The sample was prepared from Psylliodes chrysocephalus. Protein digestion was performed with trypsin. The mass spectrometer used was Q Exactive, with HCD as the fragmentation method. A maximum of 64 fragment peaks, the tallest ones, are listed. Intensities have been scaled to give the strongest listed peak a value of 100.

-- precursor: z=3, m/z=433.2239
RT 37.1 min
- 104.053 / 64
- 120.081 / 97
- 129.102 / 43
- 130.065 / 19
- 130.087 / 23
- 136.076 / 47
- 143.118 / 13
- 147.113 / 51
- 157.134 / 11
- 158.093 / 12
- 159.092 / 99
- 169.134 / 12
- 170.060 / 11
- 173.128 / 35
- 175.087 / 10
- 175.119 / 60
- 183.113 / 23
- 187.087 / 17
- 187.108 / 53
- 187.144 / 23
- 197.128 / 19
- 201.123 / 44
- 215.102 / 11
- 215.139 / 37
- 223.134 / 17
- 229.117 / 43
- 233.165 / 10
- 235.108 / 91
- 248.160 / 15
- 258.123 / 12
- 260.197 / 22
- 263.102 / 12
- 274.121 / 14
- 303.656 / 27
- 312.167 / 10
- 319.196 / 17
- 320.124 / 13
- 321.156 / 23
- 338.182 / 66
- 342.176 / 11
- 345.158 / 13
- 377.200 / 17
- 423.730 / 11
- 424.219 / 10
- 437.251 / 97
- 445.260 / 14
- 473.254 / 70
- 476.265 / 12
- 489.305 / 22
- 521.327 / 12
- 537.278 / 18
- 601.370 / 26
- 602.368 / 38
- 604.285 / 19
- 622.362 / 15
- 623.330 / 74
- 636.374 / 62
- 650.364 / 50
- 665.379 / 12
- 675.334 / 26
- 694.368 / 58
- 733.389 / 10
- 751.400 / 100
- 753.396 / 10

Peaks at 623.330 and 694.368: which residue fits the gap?
Gap 71.038: alanine (A), residue mass 71.037.

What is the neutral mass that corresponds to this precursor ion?
1296.650 Da, calculated as (m/z − 1.00728) × 3.

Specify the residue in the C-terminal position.
Residue: arginine (R).

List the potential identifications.
#1 KAC[+57.0215]IMAWVYR 99%

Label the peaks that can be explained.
{"104.053": "imm M", "136.076": "imm Y", "158.093": "y1-NH3", "159.092": "imm W", "175.119": "y1", "183.113": "b2-NH3", "303.656": "y4-NH3 2+", "312.167": "y4 2+", "321.156": "y2-NH3", "338.182": "y2", "345.158": "int AC[+57.0215]I", "437.251": "y3", "445.260": "a4", "473.254": "b4", "623.330": "y4", "675.334": "b6", "694.368": "y5"}

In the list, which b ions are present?
b4 and b6.